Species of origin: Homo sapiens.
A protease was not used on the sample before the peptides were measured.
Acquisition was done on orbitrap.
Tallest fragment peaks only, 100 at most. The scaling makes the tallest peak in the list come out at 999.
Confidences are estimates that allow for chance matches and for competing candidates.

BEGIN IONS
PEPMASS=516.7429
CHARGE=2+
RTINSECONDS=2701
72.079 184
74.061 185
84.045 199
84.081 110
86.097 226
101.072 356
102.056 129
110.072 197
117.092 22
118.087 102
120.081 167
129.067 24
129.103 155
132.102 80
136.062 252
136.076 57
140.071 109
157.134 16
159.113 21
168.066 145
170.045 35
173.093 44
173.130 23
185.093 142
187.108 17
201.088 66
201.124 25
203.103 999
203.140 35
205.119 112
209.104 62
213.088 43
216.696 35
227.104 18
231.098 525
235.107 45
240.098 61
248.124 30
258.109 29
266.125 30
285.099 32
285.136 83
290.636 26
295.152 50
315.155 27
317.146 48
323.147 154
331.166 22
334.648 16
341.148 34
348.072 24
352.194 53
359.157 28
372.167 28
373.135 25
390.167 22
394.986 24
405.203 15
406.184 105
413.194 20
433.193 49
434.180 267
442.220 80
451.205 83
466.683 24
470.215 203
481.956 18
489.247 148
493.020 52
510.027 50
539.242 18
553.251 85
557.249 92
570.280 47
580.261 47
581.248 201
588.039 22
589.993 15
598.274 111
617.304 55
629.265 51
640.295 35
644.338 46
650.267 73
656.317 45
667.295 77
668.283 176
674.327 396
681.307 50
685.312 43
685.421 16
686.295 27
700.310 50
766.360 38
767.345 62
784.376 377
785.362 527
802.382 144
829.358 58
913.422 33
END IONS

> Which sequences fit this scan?
TEQGGAHFSV (confident, 99%)

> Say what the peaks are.
  72.08 Imm-V
  74.06 a1
  84.05 Imm-E-H2O
  101.07 Imm-Q
  102.06 Imm-E
  110.07 Imm-H
  118.09 y1
  120.08 Imm-F
  129.07 GA internal
  187.11 y2-H2O
  203.10 a2
  205.12 y2
  209.10 AH internal
  213.09 b2-H2O
  231.10 b2
  235.11 FS internal
  240.10 EQ-H2O internal
  258.11 EQ internal
  266.13 GAH internal
  285.14 HF internal
  323.15 GGAH internal
  331.17 a3
  341.15 b7(2+)
  359.16 b3
  372.17 HFS internal
  413.19 GAHF internal
  489.25 y4
  617.30 y6
  656.32 y7-H2O
  674.33 y7
  681.31 b7
  784.38 y8-H2O
  785.36 y8-NH3
  802.38 y8
  913.42 y9-H2O

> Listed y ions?
y1, y2, y4, y6, y7 and y8.

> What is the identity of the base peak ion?
m/z 203.103, ion a2, the first 2 residues (TE), charge 1+, minus CO.

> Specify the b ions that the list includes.
b2, b3 and b7.